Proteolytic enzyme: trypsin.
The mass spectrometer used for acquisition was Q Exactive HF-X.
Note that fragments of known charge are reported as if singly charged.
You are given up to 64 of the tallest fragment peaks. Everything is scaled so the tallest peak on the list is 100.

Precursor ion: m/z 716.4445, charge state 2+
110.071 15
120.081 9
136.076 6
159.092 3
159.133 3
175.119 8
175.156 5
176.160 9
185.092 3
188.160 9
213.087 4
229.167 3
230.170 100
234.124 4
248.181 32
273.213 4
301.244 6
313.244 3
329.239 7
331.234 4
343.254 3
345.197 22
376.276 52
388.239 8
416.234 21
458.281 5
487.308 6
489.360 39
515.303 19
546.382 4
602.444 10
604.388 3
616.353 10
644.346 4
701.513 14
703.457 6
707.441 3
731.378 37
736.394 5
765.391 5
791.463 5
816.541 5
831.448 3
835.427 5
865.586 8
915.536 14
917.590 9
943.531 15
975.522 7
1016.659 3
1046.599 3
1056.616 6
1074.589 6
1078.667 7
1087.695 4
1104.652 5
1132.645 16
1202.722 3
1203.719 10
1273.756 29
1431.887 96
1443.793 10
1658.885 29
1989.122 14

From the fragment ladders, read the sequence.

The precursor has m/z 716.4445 and charge 2+, which gives a neutral mass of 1430.874 Da.

y ladder as read from the C-terminus, with water plus a proton (19.018) as the base:
y1 376.276: +357.258 = K(+229.16)
y2 489.360: +113.084 = L/I
y3 602.444: +113.084 = L/I
y4 701.513: +99.069 = V
y5 816.541: +115.028 = D
y6 917.590: +101.049 = T
y7 1016.659: +99.069 = V
y8 1087.695: +71.036 = A
Step from the final y ion to the whole peptide (MH+): 344.19 = D with the terminal +229.16

The b series is read from the N-terminus and starts from a proton (1.007):
b1 345.197: +344.190 = D with the terminal +229.16
b2 416.234: +71.037 = A
b3 515.303: +99.069 = V
b4 616.353: +101.050 = T
b5 731.378: +115.025 = D
b7 943.531: +212.153 = a gap, perhaps L/I + V
b8 1056.616: +113.085 = L/I
The whole peptide (MH+ - H2O) lies 357.26 above the last b ion, matching K(+229.16)

Record: peptide (+229.16)-DAVTDVIIK(+229.16), matched; mass 1430.875 Da, calculated. The ladders do not distinguish L from I.

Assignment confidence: near certain
Marked peaks: 376.276 y1 | 489.360 y2 | 602.444 y3 | 701.513 y4 | 816.541 y5 | 917.590 y6 | 1016.659 y7 | 1087.695 y8 | 345.197 b1 | 416.234 b2 | 515.303 b3 | 616.353 b4 | 731.378 b5 | 943.531 b7 | 1056.616 b8 | 388.239 a2 | 487.308 a3 | 915.536 a7 | 707.441 parent-H2O 2+ | 1431.887 parent | 230.170 tag ion